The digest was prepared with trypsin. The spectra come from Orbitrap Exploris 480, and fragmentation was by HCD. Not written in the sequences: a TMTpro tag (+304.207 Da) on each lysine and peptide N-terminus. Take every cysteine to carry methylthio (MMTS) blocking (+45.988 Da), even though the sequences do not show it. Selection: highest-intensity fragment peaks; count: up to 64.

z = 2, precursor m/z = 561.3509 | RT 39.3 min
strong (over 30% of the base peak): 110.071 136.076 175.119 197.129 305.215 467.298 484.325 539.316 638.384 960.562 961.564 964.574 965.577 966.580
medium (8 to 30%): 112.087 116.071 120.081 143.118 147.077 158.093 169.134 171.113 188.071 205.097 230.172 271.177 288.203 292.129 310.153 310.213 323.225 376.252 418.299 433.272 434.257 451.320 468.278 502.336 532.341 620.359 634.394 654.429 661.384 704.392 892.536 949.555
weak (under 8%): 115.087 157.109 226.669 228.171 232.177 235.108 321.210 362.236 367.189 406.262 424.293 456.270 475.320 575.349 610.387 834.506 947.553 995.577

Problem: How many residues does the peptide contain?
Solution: Length: 7 residues.

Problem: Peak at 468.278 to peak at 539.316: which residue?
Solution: Gap of 71.038 observed, consistent with residue mass 71.037 for alanine (A).

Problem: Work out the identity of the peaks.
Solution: 175.119 y1 +R, 288.203 y2 +L, 484.325 y4 +PV, 654.429 y6 +AV, 468.278 b1 +Y, 539.316 b2 +A, 638.384 b3 +V, 834.506 b5 +PV, 157.109 y1-H2O, 158.093 y1-NH3, 271.177 y2-NH3, 467.298 y4-NH3, 610.387 a3, 310.213 int. PVL, 112.087 Imm-R-NH3, 136.076 Imm-Y, 305.215 tag ion

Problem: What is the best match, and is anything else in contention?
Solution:
  YAVPVLR [0.90]